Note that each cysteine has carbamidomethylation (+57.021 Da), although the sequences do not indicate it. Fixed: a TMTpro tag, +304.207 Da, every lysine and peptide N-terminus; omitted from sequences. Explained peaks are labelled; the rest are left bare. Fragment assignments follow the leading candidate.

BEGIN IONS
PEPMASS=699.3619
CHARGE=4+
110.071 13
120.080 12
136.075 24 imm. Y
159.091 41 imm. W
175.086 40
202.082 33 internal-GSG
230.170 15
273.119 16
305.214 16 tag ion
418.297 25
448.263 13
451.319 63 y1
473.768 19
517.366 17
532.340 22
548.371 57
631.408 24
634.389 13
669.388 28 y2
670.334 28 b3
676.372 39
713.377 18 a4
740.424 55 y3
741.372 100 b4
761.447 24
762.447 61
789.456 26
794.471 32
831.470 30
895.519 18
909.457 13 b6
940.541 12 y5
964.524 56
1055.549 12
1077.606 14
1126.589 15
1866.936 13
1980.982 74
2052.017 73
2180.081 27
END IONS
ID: YDSAPATDGSGTALGWTVAW[Dioxidation]K
Certainty: 0.40
Measured neutral mass: 2793.418 Da

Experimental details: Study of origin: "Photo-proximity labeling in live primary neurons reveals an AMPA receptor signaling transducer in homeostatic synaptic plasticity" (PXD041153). The biological source of the sample is Rattus norvegicus. Sample details: material: primary neurons. Digestion enzyme: trypsin. Measurements were performed with Orbitrap Exploris 480 as the instrument. The software merged each recognised isotope cluster into one peak at charge 1.